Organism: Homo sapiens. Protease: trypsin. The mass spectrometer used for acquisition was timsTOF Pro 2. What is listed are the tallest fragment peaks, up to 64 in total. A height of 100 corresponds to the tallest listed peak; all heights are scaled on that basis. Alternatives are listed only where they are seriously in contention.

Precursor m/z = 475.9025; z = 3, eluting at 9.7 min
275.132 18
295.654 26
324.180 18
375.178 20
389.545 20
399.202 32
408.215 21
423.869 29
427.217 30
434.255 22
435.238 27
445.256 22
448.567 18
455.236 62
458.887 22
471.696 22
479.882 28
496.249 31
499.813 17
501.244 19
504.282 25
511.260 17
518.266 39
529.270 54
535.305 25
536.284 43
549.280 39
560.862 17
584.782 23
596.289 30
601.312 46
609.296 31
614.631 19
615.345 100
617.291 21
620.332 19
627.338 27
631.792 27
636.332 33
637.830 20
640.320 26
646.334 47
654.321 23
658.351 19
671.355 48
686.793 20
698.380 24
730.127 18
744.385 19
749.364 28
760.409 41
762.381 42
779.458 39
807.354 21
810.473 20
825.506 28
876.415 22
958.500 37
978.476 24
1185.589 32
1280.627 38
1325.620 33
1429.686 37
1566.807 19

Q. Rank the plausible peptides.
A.
  HSPLTQM(+15.99)GPAKDK - 90%

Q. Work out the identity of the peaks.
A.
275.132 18 n/a
295.654 26 n/a
324.180 18 n/a
375.178 20 n/a
389.545 20 n/a
399.202 32 n/a
408.215 21 n/a
423.869 29 n/a
427.217 30 n/a
434.255 22 n/a
435.238 27 b(4)
445.256 22 n/a
448.567 18 n/a
455.236 62 n/a
458.887 22 n/a
471.696 22 n/a
479.882 28 n/a
496.249 31 y(9)(2+)
499.813 17 n/a
501.244 19 n/a
504.282 25 n/a
511.260 17 n/a
518.266 39 b(5)-H2O
529.270 54 n/a
535.305 25 n/a
536.284 43 b(5)
549.280 39 n/a
560.862 17 n/a
584.782 23 n/a
596.289 30 n/a
601.312 46 y(11)(2+)
609.296 31 n/a
614.631 19 n/a
615.345 100 y(6)
617.291 21 n/a
620.332 19 n/a
627.338 27 n/a
631.792 27 b(12)-NH3(2+)
636.332 33 n/a
637.830 20 n/a
640.320 26 b(12)(2+)
646.334 47 b(6)-H2O
654.321 23 n/a
658.351 19 n/a
671.355 48 n/a
686.793 20 n/a
698.380 24 y(7)-CH4SO
730.127 18 n/a
744.385 19 y(7)-H2O
749.364 28 n/a
760.409 41 n/a
762.381 42 y(7)
779.458 39 n/a
807.354 21 n/a
810.473 20 n/a
825.506 28 n/a
876.415 22 n/a
958.500 37 n/a
978.476 24 n/a
1185.589 32 n/a
1280.627 38 n/a
1325.620 33 n/a
1429.686 37 n/a
1566.807 19 n/a

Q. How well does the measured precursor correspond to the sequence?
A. Theoretical m/z 475.9100; mass error -15.8 ppm.

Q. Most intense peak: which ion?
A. It is y(6) at m/z 615.345: the last 6 residues (GPAKDK), charge 1+.

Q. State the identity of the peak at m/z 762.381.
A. What appears at m/z 762.381 is y(7), namely the last 7 residues (MGPAKDK), charge 1+.